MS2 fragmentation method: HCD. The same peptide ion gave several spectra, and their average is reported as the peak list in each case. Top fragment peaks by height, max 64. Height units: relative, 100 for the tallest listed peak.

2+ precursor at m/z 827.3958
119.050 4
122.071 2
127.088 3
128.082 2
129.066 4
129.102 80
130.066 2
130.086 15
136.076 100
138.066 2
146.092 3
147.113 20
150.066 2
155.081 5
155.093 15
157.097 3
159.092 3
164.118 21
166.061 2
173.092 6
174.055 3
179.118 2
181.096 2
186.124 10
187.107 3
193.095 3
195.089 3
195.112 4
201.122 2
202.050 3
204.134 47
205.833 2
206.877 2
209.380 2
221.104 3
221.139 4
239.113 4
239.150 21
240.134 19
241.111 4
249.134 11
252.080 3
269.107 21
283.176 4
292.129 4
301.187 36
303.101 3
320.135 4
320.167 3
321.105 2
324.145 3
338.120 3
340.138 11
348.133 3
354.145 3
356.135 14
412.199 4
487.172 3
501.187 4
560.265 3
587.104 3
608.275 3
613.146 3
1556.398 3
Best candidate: VGYM[Oxidation]HWYQQK[Oxidation]PGK (confidence 0.80) or VGYMHW[Oxidation]YQQK[Oxidation]PGK (confidence 0.05) or another sequence or form (confidence 0.15)
Positional isomers that this scan does not fully resolve.
Fragment assignments under the best match: imm. Y 136.076, a2 129.102, y2 204.134, y3 301.187, y1 147.113, y1-17 130.086, y2-18 186.124, internal-PG 155.081, y3-18 283.176, internal-YQ 292.129, internal-HW 324.145, b2 157.097, y2-17 187.107, internal-PG-28 127.088, imm. W 159.092